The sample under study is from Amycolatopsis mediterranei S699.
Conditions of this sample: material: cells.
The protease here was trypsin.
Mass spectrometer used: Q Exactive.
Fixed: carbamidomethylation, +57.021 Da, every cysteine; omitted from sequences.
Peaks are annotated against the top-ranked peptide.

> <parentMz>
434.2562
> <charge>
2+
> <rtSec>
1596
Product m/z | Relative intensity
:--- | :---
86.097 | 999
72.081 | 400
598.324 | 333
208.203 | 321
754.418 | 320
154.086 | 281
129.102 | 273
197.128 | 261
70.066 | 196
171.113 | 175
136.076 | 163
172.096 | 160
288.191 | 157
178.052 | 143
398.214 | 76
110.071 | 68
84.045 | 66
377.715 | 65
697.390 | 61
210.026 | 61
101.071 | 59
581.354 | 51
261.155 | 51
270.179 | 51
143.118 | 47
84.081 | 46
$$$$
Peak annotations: 261.16 [y3], 398.21 [y4], 598.32 [y6], 697.39 [y7], 754.42 [y8], 377.72 [y8^2+], 171.11 [b2], 270.18 [b3], 129.10 [y1-H2O], 143.12 [a2], 72.08 [immonium V], 84.08 [immonium K-NH3], 86.10 [immonium L/I], 110.07 [immonium H]
ID: IGVSLHGGK
Probability correct: 99%
Mods: none | Intensity explained: 61% | Cleavages seen: 5 of 8 | Protein's organism: Amycolatopsis mediterranei | Observed mass: 866.498 Da